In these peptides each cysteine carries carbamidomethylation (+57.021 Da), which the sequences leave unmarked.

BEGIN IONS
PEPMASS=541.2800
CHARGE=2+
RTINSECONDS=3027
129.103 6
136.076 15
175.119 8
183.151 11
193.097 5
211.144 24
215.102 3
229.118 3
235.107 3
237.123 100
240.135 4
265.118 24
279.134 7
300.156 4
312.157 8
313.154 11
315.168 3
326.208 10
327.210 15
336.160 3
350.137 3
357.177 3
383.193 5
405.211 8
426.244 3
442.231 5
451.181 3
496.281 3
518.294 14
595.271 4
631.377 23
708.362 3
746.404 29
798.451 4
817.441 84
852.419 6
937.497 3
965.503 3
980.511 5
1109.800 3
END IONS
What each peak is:
136.08 imm(Y)
175.12 y1
229.12 internal-DL
235.11 internal-YA
237.12 a2
265.12 b2
300.16 internal-ADL
336.16 b3
350.14 internal-YAD
405.21 y3
451.18 b4
518.29 y4
631.38 y5
746.40 y6
817.44 y7
980.51 y8
Peptide call: TYADLLTER
P(correct): 0.99
Formula: C47H76N12O17
Calculated monoisotopic mass: 1080.5451 Da
Mass error: +0.3 ppm
Cleavages seen: 7 of 8
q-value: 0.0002
Protein: Nuclease S1 (nucS, P24021)
Residues: 190-198
Order not shown by the fragments: T7-E8

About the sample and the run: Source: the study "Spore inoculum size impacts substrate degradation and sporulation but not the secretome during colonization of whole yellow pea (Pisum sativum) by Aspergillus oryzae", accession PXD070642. Species in the dataset: Lathyrus oleraceus and Aspergillus oryzae RIB40. Proteins were subjected to digestion with trypsin. Recorded on Orbitrap Exploris 480.